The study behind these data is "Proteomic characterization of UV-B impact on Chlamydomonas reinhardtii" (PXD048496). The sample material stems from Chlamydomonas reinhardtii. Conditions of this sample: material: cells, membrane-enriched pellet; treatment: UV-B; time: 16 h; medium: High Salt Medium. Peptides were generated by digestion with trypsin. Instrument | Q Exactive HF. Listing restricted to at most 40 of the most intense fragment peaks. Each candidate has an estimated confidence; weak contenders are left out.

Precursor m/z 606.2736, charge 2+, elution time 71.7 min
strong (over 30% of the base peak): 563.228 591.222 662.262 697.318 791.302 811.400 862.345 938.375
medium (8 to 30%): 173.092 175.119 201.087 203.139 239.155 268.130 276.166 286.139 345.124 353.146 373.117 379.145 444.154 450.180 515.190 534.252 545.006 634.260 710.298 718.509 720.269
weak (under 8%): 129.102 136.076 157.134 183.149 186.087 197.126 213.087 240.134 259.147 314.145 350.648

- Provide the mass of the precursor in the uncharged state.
  1210.533 Da; that is (m/z − 1.00728) times 2.

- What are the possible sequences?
  AEFPDC(+57.02)AFAIA (very high)

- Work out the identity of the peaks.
  791.302	b7
662.262	int. PDC(+57.02)AFA
938.375	b8
591.222	int. PDC(+57.02)AF
444.154	int. PDC(+57.02)A
373.117	int. PDC(+57.02)
720.269	b6
201.087	b2
450.180	int. C(+57.02)AFA
379.145	int. C(+57.02)AF
203.139	y2
173.092	a2

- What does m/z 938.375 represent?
  m/z 938.375: b8, the first 8 residues (AEFPDCAF), charge 1+.